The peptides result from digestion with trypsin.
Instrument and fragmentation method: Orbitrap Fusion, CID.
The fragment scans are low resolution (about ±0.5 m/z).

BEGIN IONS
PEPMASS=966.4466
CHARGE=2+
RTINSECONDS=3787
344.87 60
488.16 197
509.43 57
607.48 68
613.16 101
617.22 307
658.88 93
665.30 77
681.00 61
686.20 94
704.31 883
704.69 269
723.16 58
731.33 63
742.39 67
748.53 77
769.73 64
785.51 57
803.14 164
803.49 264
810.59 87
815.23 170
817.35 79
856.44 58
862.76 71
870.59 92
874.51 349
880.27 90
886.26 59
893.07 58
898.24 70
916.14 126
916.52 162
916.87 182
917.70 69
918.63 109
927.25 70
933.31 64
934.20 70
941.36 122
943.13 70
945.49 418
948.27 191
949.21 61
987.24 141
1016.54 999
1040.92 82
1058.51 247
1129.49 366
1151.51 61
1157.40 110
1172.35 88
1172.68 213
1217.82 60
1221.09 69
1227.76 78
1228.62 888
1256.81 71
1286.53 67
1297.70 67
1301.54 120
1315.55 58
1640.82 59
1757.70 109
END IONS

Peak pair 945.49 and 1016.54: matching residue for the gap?
That is a gap of 71.05, so it matches alanine (A) (residue mass 71.04).

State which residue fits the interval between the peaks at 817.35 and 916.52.
For a gap of 99.17, the match is valine (V), with residue mass 99.07.

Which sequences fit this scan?
1. VADESEEGVAAAVSEQNAR, 0.99

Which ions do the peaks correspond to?
y4 488.16 | b6-H2O 613.16 | y5 617.22 | y6-H2O 686.20 | y6 704.31 | b7-H2O 742.39 | y7-H2O 785.51 | y7 803.49 | b8 817.35 | y8-H2O 856.44 | y8 874.51 | b9-H2O 898.24 | b9 916.52 | y18²⁺ 916.87 | y9 945.49 | b10 987.24 | y10 1016.54 | b11 1058.51 | b12 1129.49 | y12 1172.68 | b13 1228.62 | b14-H2O 1297.70 | y13 1301.54 | b14 1315.55 | b18 1757.70

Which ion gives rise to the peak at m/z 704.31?
The identity of the m/z 704.31 peak is y6: the last 6 residues (SEQNAR), charge 1+.

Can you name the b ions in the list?
b8, b9, b10, b11, b12, b13, b14 and b18.

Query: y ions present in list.
y4, y5, y6, y7, y8, y9, y10, y12, y13 and y18.

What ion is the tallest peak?
What appears at m/z 1016.54 is y10, namely the last 10 residues (AAAVSEQNAR), charge 1+.